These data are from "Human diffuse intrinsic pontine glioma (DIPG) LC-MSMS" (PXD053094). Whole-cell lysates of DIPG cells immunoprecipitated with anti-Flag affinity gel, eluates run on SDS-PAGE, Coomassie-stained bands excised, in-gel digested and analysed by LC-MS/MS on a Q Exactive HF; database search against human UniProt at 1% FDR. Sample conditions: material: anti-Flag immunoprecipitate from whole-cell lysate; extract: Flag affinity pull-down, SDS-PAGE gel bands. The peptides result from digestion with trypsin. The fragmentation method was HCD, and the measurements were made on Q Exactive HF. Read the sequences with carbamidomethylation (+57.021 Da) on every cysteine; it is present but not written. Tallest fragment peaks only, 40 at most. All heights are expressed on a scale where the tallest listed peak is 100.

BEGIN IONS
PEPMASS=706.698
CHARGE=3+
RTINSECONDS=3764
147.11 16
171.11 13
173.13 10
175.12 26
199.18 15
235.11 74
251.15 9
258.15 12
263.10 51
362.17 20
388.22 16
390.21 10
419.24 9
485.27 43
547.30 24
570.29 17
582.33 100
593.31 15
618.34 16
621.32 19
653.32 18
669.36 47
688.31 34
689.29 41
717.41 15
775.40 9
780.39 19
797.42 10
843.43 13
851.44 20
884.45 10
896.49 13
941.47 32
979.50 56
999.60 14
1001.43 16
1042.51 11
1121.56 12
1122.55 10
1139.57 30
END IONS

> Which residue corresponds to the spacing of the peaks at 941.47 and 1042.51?
Taking the difference yields 101.04, in agreement with threonine (T), residue mass 101.05.

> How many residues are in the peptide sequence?
Its length is 21 residues.

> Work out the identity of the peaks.
y1+ (147.11); y4+ (388.22); y5+ (485.27); y6+ (582.33); y7+ (669.36); y8+ (797.42); y9+ (884.45); y10+ (941.47); y11+ (1042.51); y12+ (1139.57); y12++ (570.29); y17++ (843.43); b2+ (263.10); b3+ (362.17); b8+ (851.44); b9+ (979.50); y8-H2O++ (390.21); y12-H2O+ (1121.56); y12-NH3+ (1122.55); a2+ (235.11); VA internal (171.11); HL internal (251.15); APHL internal (419.24); PHLAQ internal (547.30)

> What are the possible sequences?
DFVAPHLAQPTGSQSPPPGSK
Confidence: almost certain, 99%

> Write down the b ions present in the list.
b2, b3, b8 and b9.